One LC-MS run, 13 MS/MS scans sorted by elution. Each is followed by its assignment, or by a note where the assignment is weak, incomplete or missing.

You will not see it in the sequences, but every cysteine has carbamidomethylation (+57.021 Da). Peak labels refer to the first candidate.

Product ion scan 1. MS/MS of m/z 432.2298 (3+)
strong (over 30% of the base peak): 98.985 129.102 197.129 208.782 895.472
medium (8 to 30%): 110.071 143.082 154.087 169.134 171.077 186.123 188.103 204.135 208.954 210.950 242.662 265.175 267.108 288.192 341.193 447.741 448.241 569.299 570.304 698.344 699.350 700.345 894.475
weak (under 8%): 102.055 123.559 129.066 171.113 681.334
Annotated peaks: imm(E) = 102.06 | imm(H) = 110.07 | y(1)-H2O = 129.10 | y(2)-H2O = 186.12 | a(2) = 188.10 | y(2) = 204.14 | y(3) = 341.19 | y(8)^2+ = 447.74 | y(5) = 569.30 | y(6) = 698.34 | y(8) = 894.48
Best candidate: NTGKPVEVEHGK
Reliability: fairly confident, 90%
Next best: none
Mass error: -0.1 ppm
Protein: Cytochrome bc1 complex Rieske iron-sulfur subunit (RAM_11215, A0A9R0NU92)
Location: 223-234
Taxon: Amycolatopsis mediterranei
Residues the ladder does not order: N1-K4, P5-V6, V8-E9, G11-K12

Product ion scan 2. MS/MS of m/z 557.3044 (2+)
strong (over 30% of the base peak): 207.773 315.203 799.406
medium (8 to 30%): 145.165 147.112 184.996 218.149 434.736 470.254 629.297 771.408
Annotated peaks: y(1) = 147.11 | y(2) = 218.15 | y(3) = 315.20 | y(9)-H2O^2+ = 470.25 | b(5) = 629.30 | a(7) = 771.41 | b(7) = 799.41
Best candidate: RNDKDGIPAK
Reliability: fairly confident, 90%
Next best: none
Mass error: +0.4 ppm
Protein: Large ribosomal subunit protein uL2 (rplB, A0A9R0NRE5)
Location: 69-78
Taxon: Amycolatopsis mediterranei
Residues the ladder does not order: R1-D5, G6-I7

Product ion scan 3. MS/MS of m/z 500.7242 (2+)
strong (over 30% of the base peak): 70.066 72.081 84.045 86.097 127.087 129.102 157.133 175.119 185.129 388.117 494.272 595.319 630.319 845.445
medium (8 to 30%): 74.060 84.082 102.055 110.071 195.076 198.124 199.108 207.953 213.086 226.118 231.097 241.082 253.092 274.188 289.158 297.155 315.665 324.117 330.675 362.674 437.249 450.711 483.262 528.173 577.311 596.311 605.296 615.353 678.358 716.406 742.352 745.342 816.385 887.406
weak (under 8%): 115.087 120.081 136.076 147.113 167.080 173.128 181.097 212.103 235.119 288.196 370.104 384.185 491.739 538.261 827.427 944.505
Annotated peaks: imm(V) = 72.08 | imm(T) = 74.06 | imm(E-H2O) = 84.05 | a(1) = 102.06 | imm(Y) = 136.08 | y(1) = 175.12 | a(2) = 231.10 | b(2)-H2O = 241.08 | y(2) = 274.19 | y(5)-H2O^2+ = 289.16 | y(6)-H2O^2+ = 362.67 | b(3)-H2O = 388.12 | y(3) = 437.25 | y(4) = 494.27 | y(5)-H2O = 577.31 | y(5) = 595.32 | y(6)-CH4SO = 678.36 | y(6) = 742.35
Best candidate: EEM[+15.9949]TGYVR
Reliability: confident, 99%
Next best: none
Mass error: +0.7 ppm
Protein: Coenzyme F420-dependent N5,N10-methenyltetrahydromethanopterin reductase (RAM_30115, A0A9R0P1C6)
Location: 173-180
Taxon: Amycolatopsis mediterranei
Residues the ladder does not order: none

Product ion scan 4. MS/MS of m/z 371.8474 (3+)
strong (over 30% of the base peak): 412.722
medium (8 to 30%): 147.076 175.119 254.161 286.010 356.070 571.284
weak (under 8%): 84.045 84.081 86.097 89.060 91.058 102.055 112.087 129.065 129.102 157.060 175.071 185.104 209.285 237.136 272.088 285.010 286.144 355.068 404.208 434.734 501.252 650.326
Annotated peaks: imm(R-NH3) = 112.09 | a(2) = 147.08 | b(2)-H2O = 157.06 | b(2) = 175.07 | y(1) = 175.12 | internal-PR = 254.16 | b(3)-H2O = 272.09 | y(5)^2+ = 286.14 | y(7)-NH3^2+ = 404.21 | y(7)^2+ = 412.72 | y(5) = 571.28 | internal-PRPPSD = 650.33
Best candidate: SSDPRPPSDR
Reliability: fairly confident, 90%
Next best: none
Mass error: -0.6 ppm
Protein: Anti-sigma factor (RAM_26550, A0A9R0P033)
Location: 99-108
Taxon: Amycolatopsis mediterranei
Residues the ladder does not order: P4-R5, P6-D9

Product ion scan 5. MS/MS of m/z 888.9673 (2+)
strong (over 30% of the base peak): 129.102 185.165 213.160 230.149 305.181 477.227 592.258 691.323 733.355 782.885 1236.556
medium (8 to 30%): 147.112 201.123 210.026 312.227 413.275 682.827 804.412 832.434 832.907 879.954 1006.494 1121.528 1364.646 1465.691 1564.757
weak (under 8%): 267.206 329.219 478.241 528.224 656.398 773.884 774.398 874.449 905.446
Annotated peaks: y(1)-H2O = 129.10 | y(1) = 147.11 | a(2) = 185.17 | internal-VT = 201.12 | b(2) = 213.16 | y(2)-H2O = 230.15 | y(3) = 305.18 | b(3) = 312.23 | internal-VTK = 329.22 | b(4) = 413.28 | y(5) = 477.23 | y(6) = 592.26 | b(6) = 656.40 | y(13)^2+ = 682.83 | y(7) = 691.32 | y(14)^2+ = 733.36 | y(15)-H2O^2+ = 773.88 | y(15)^2+ = 782.89 | y(8) = 804.41 | y(16)^2+ = 832.43 | prec-H2O^2+ = 879.95 | y(9) = 905.45 | y(10) = 1006.49 | y(11) = 1121.53 | y(12) = 1236.56 | y(13) = 1364.65 | y(14) = 1465.69 | y(15) = 1564.76
Best candidate: IVVTKDDTTIVDGDGTK
Reliability: confident, 99%
Next best: none
Mass error: +2.7 ppm
Protein: Chaperonin GroEL (groEL, A0A9R0U687)
Location: 321-337
Taxon: Amycolatopsis mediterranei
Residues the ladder does not order: G13-D14, G15-T16

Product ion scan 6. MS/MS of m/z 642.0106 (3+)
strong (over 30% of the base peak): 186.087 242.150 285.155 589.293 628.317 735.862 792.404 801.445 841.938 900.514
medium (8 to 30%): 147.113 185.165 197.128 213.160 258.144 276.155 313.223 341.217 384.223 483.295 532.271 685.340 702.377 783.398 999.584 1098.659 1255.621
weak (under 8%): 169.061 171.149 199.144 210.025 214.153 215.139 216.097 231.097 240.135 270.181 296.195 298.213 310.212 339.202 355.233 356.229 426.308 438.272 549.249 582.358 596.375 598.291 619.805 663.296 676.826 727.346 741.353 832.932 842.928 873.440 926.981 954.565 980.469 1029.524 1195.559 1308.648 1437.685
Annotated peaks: y(1) = 147.11 | internal-LV-CO = 185.17 | internal-LT-H2O = 197.13 | internal-LV = 213.16 | a(3) = 214.15 | internal-LT = 215.14 | internal-TN = 216.10 | b(3) = 242.15 | y(2)-H2O = 258.14 | internal-GLV = 270.18 | y(2) = 276.16 | a(4) = 313.22 | b(4) = 341.22 | y(5) = 549.25 | y(11)-NH3^2+ = 619.81 | y(11)^2+ = 628.32 | y(6) = 663.30 | y(12)-NH3^2+ = 676.83 | y(12)^2+ = 685.34 | y(13)-NH3^2+ = 727.35 | y(13)^2+ = 735.86 | y(14)-H2O^2+ = 783.40 | y(14)^2+ = 792.40 | y(15)-H2O^2+ = 832.93 | y(15)^2+ = 841.94 | y(8) = 873.44 | y(17)^2+ = 926.98 | y(9) = 1029.52 | y(11) = 1255.62
Best candidate: AGLVLTNPERPINSGEEK
Reliability: confident, 99%
Next best: none
Mass error: +2.0 ppm
Protein: Glycine amidinotransferase (RAM_32010, A0A9R0P264)
Location: 258-275
Taxon: Amycolatopsis mediterranei
Residues the ladder does not order: G2-L3, P8-E9, P11-I12, S14-E16
Looks chimeric with: GQVVVVLGPSGSGK (2+, m/z 642.37): b(2) = 186.09 | b(3) = 285.16 | b(4) = 384.22 | b(5) = 483.30 | y(6) = 532.27 | b(6) = 582.36 | y(7) = 589.29 | y(8) = 702.38 | y(9) = 801.45 | y(10) = 900.51 | y(11) = 999.58

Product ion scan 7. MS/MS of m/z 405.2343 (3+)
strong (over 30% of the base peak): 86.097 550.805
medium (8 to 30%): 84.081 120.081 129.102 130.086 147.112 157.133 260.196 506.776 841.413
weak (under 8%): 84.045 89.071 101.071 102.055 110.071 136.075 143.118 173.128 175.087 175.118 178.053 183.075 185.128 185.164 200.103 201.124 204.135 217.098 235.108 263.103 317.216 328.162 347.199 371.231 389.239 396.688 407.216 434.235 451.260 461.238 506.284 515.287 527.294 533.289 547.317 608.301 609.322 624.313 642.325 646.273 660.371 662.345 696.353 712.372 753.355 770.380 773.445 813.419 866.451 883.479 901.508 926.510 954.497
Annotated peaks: imm(E-H2O) = 84.05 | imm(K-NH3) = 84.08 | imm(L/I) = 86.10 | imm(Q) = 101.07 | imm(E) = 102.06 | y(1)-H2O = 129.10 | y(1)-NH3 = 130.09 | y(1) = 147.11 | a(2) = 157.13 | b(2) = 185.13 | internal-AQ = 200.10 | y(2) = 260.20 | internal-AQQ = 328.16 | y(3)-H2O = 371.23 | y(3) = 389.24 | y(7)^2+ = 451.26 | y(8)-H2O^2+ = 506.28 | y(8)-NH3^2+ = 506.78 | y(8)^2+ = 515.29 | y(9)^2+ = 550.81 | y(5) = 660.37 | y(6) = 773.45 | y(7) = 901.51 | b(8) = 954.50
Best candidate: IAQQLRDEIK
Reliability: confident, 99%
Next best: none
Mass error: -1.3 ppm
Protein: GntR family transcriptional regulator (RAM_31645, A0A9R0UBF1)
Location: 16-25
Taxon: Amycolatopsis mediterranei
Residues the ladder does not order: R6-D7

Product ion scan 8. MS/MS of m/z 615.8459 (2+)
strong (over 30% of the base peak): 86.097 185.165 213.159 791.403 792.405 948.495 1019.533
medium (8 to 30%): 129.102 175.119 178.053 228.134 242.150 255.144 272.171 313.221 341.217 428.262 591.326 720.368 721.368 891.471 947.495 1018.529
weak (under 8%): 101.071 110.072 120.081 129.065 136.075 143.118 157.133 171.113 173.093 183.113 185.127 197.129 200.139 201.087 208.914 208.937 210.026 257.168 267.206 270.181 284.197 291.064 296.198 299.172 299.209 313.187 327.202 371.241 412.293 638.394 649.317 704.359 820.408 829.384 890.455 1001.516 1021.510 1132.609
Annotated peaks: imm(L/I) = 86.10 | internal-AG-CO = 101.07 | internal-AG = 129.07 | imm(Y) = 136.08 | internal-VA-CO = 143.12 | internal-LA-CO = 157.13 | internal-VA = 171.11 | internal-AE-CO = 173.09 | y(1) = 175.12 | internal-LA = 185.13 | a(2) = 185.17 | internal-VP = 197.13 | internal-AE = 201.09 | b(2) = 213.16 | internal-AGV = 228.13 | internal-LAG = 242.15 | y(2)-NH3 = 255.14 | y(2) = 272.17 | b(3) = 284.20 | internal-AGVA = 299.17 | a(4) = 313.22 | b(4) = 341.22 | y(3) = 371.24 | y(4) = 428.26 | y(5) = 591.33 | y(6) = 720.37 | y(7) = 791.40 | y(9) = 947.50 | y(10) = 1018.53
Best candidate: VLAGVAEYGVPR
Reliability: confident, 99%
Next best: none
Mass error: +0.3 ppm
Protein: Uroporphyrinogen decarboxylase (hemE, A0A9R0NV03)
Location: 242-253
Taxon: Amycolatopsis mediterranei
Residues the ladder does not order: V1-L2

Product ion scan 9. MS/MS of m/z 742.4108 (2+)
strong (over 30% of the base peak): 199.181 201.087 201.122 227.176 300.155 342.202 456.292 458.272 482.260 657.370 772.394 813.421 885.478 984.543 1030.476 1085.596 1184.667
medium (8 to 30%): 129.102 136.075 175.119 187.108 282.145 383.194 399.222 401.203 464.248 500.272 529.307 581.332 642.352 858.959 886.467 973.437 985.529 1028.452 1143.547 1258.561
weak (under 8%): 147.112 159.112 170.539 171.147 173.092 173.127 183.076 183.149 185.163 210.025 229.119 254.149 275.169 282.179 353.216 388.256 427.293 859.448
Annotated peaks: internal-VS-CO = 159.11 | a(2) = 173.09 | internal-VT-CO = 173.13 | y(1) = 175.12 | b(2)-H2O = 183.08 | internal-VS = 187.11 | b(2) = 201.09 | internal-VT = 201.12 | internal-LD = 229.12 | b(3)-H2O = 282.15 | b(3) = 300.16 | b(4) = 399.22 | y(4) = 458.27 | b(5)-H2O = 482.26 | b(5) = 500.27 | y(5) = 529.31 | b(6)-H2O = 581.33 | y(6) = 657.37 | y(7) = 772.39 | y(8) = 885.48 | y(9) = 984.54 | y(10) = 1085.60 | y(11) = 1184.67
Best candidate: EAVVTVLDQAPVSR
Reliability: confident, 99%
Next best: none
Mass error: +1.9 ppm
Protein: Aspartate ammonia-lyase (RAM_12240, A0A9R0NUM2)
Location: 446-459
Taxon: Amycolatopsis mediterranei
Residues the ladder does not order: E1-A2, P11-S13
Looks chimeric with: LLDIGCGNGEPAIR (2+, m/z 742.88): b(2) = 227.18 | b(3) = 342.20 | y(4) = 456.29 | y(6) = 642.35 | y(8) = 813.42 | y(10) = 1030.48

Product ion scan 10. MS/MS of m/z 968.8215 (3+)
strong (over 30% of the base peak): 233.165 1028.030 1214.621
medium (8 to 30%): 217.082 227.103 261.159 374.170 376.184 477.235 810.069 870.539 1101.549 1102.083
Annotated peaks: internal-DT = 217.08 | internal-PE = 227.10 | a(2) = 233.17 | b(2) = 261.16 | internal-PEF = 374.17 | b(3) = 376.18 | b(4) = 477.24 | y(8) = 870.54 | y(19)^2+ = 1028.03 | y(20)^2+ = 1101.55 | y(22)^2+ = 1214.62
Best candidate: LFDTPEFPAEYKDEAGSHAEVLGLLR
Reliability: tentative, 60%
Next best: none

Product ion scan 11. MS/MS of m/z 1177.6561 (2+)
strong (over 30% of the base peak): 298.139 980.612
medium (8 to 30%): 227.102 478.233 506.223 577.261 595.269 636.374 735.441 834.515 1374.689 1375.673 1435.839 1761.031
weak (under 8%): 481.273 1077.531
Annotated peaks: b(2) = 227.10 | b(3) = 298.14 | internal-PVQGV = 481.27 | b(5)-H2O = 506.22 | b(6)-H2O = 577.26 | b(6) = 595.27 | y(10) = 980.61 | b(14) = 1374.69 | y(15) = 1435.84
Best candidate: EPAPEAPVQGVDALPPGSALLVVK
Reliability: tentative, 60%
Next best: none

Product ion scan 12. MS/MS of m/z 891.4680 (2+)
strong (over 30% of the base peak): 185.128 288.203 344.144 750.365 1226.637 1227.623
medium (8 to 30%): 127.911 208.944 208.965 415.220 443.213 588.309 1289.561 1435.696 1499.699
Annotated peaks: b(3) = 344.14 | a(4) = 415.22 | b(4) = 443.21 | y(6) = 588.31 | y(12) = 1226.64
Best candidate: VEDVIPAEILDGVADAR
Reliability: fairly confident, 90%
Next best: none
Mass error: +0.4 ppm
Protein: Uncharacterized protein (RAM_04050, A0A9R0NRH4)
Location: 17-33
Taxon: Amycolatopsis mediterranei
Residues the ladder does not order: V1-D3, P6-D11, G12-R17

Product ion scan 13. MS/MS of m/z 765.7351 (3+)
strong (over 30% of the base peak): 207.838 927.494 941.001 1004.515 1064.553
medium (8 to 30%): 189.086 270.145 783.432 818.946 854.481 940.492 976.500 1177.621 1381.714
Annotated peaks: b(2) = 189.09 | b(3)-H2O = 270.15 | y(16)^2+ = 783.43 | y(17)^2+ = 818.95 | y(18)^2+ = 854.48 | y(10) = 927.49 | y(20)^2+ = 940.49 | b(23)^2+ = 1004.52 | y(11) = 1064.55 | y(12) = 1177.62 | y(14) = 1381.71
Best candidate: STVGAGDAALAGFLHAGGTGPQALR
Reliability: fairly confident, 90%
Next best: none
Mass error: +2.9 ppm
Protein: 1-phosphofructokinase (RAM_22920, A0A9R0U9R6)
Location: 246-270
Taxon: Amycolatopsis mediterranei
Residues the ladder does not order: S1-T2, V3-A5, G6-D7, L10-A11, G12-F13, A16-A23, L24-R25

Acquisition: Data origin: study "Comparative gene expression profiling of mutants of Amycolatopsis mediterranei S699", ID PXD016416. The sample was sourced from Amycolatopsis mediterranei S699. The digest was prepared with trypsin. MS/MS acquired on Q Exactive.